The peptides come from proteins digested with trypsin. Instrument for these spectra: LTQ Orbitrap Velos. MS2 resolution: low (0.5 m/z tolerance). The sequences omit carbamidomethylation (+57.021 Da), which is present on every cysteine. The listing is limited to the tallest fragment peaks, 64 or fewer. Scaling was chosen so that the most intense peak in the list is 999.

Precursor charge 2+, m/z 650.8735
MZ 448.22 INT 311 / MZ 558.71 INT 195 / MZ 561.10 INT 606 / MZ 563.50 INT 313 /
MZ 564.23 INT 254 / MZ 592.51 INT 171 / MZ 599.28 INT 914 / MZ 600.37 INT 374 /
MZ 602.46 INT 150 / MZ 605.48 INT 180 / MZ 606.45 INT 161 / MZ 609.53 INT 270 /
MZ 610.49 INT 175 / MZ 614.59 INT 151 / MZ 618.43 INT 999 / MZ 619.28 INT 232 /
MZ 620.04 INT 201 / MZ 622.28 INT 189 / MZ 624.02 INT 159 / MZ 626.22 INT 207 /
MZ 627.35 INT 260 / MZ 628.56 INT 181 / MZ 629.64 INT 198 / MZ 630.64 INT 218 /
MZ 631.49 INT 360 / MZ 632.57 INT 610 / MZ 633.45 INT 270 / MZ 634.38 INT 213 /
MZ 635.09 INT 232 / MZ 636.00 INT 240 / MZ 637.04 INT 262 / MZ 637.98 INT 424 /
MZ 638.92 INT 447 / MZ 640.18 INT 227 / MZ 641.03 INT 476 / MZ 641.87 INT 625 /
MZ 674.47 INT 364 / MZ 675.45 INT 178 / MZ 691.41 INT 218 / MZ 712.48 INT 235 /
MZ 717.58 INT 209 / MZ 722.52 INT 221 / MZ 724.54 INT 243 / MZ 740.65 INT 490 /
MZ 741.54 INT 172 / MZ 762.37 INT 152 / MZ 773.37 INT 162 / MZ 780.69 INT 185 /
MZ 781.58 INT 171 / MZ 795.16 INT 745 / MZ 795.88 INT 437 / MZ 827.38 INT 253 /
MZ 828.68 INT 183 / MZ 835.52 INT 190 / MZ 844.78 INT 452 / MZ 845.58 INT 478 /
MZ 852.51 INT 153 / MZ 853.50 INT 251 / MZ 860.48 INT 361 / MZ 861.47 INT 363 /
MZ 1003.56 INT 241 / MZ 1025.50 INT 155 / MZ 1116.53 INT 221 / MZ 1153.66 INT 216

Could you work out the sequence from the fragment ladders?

A precursor at m/z 650.8735 with charge 2+ means a neutral mass of 1299.732 Da.

With water plus a proton (19.018) as the starting point, the y ladder from the C-terminus reads:
y(n) 448.22: +429.20 = an unresolved gap
y(n) 561.10: +112.88 = L/I
y(n) 674.47: +113.37 = L/I
y(n) 773.37: +98.90 = V
y(n) 860.48: +87.11 = S
y(n) 1003.56: +143.08 = an unresolved gap
y(n) 1116.53: +112.97 = L/I
Remaining mass between the last y ion and MH+: 184.21 = a mass that would fit A + L/I, or P + S

Here is the b series, read from the N-terminus and starting from a proton (1.007):
b(n) 627.35: +626.34 = an unresolved gap
b(n) 740.65: +113.30 = L/I
b(n) 853.50: +112.85 = L/I
b(n) 1025.50: +172.00 = a mass that would fit A + T, or D + G
b(n) 1153.66: +128.16 = K/Q
What remains between the final b ion and the whole peptide (MH+, less water)? 129.07 = E

So far the sequence reads [184.21]L[143.08]SVLL[172.00](K/Q)E, with masses in place of the unread parts. Each L may be isoleucine.

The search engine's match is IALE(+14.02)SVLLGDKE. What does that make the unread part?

IA accounts for the 184.21 gap (calc. 184.121).
E(+14.02) accounts for the 143.08 gap (calc. 143.058).
GD accounts for the 172.00 gap (calc. 172.048).
Calculated mass 1299.729 Da; observed 1299.732 Da.

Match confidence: 90%
Interpreted peaks: y4 at 448.22; y5 at 561.10; y6 at 674.47; y7 at 773.37; y8 at 860.48; y9 at 1003.56; y10 at 1116.53; b6 at 627.35; b7 at 740.65; b8 at 853.50; b10 at 1025.50; b11 at 1153.66; b7-H2O at 722.52; b8-H2O at 835.52; precursor-H2O 2+ at 641.87; y6 isotope at 675.45; b7 isotope at 741.54